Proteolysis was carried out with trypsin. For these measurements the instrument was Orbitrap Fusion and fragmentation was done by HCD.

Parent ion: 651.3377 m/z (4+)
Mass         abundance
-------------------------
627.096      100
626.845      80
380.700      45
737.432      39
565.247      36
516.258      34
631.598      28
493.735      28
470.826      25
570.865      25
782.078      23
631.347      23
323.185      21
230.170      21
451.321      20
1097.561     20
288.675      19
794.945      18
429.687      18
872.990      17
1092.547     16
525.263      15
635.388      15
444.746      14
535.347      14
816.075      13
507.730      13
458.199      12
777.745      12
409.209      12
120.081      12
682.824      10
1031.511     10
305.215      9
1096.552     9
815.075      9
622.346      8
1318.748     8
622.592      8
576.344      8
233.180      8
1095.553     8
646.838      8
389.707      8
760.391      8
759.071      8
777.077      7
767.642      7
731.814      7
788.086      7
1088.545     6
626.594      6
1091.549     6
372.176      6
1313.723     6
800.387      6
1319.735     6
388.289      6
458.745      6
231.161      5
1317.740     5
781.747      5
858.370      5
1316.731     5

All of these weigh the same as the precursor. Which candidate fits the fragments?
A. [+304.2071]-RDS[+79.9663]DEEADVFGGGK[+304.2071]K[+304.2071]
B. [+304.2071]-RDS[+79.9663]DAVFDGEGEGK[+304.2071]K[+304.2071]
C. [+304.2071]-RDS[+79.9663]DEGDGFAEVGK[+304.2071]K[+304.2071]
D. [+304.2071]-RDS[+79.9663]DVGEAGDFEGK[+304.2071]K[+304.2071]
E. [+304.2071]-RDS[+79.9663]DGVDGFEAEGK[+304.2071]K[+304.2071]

E - [+304.2071]-RDS[+79.9663]DGVDGFEAEGK[+304.2071]K[+304.2071].

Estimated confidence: confident, 99%
Fragment assignments: [(120.081, "imm(F)"), (231.161, "b1 2+"), (288.675, "b2 2+"), (305.215, "whole tag"), (323.185, "b3-H3PO4 2+"), (372.176, "b3 2+"), (380.700, "b4-H3PO4 2+"), (409.209, "b5-H3PO4 2+"), (429.687, "b4 2+"), (451.321, "y1"), (458.199, "b5 2+"), (458.745, "b6-H3PO4 2+"), (470.826, "y3 2+"), (507.730, "b6 2+"), (516.258, "b7-H3PO4 2+"), (535.347, "y4 2+"), (565.247, "b7 2+"), (570.865, "y5 2+"), (576.344, "b2"), (626.845, "parent-H3PO4 4+"), (627.096, "parent-H3PO4 4+ M+1"), (635.388, "y6 2+"), (646.838, "parent-H2O 4+"), (682.824, "b10-H3PO4 2+"), (731.814, "b10 2+"), (737.432, "y8 2+"), (760.391, "b4-H3PO4"), (794.945, "y9 2+"), (858.370, "b4"), (872.990, "y11 2+"), (1031.511, "b7-H3PO4")]